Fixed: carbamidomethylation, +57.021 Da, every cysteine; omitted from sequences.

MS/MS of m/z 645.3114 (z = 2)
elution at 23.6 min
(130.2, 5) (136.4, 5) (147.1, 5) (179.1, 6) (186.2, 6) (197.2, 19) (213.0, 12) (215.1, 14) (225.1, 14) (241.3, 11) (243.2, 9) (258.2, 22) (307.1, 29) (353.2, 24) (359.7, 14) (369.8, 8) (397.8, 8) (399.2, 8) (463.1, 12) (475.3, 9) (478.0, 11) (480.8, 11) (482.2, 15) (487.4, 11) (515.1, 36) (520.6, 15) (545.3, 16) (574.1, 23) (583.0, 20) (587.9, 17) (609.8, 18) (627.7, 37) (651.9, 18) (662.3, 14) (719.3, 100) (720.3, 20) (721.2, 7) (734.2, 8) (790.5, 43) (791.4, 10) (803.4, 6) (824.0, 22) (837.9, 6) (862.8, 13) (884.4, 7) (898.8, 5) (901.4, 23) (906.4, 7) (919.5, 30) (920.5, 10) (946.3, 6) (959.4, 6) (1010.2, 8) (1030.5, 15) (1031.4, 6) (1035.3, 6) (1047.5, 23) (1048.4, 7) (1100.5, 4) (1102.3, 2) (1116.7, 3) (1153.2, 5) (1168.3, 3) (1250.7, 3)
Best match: ELQEAGAQGVCK [0.99]
Modified residues: only the fixed ones; Monoisotopic mass: 1288.6082 Da; From protein: Vitellogenin 2 (vtg2, Q1MTC4); Position in protein: 152-163; Protein's organism: Danio rerio; Measured neutral mass: 1288.608 Da; Termini: one end was not made by the enzyme
Annotation: 719.3: y7, 790.5: y8, 919.5: y9, 307.1: y2, 353.2: b3-H2O, 901.4: y9-H2O, 1047.5: y10, 720.3: y7 isotope, 482.2: b4-H2O, 1030.5: y10-NH3, 215.1: a2, 662.3: y6, 225.1: b2-H2O, 463.1: y4, 791.4: y8 isotope, 920.5: y9 isotope, 243.2: b2, 884.4: b9, 1048.4: y10 isotope, 1031.4: y10-NH3 isotope, 147.1: y1, 130.2: y1-NH3

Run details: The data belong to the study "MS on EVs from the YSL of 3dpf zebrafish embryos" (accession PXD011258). Sample organism: Danio rerio. Experimental condition: material: extracellular vesicles. Enzymatic digestion was performed using trypsin. Instrument: LTQ Orbitrap, HCD. Low-resolution MS/MS; allow 0.5 m/z on fragment masses.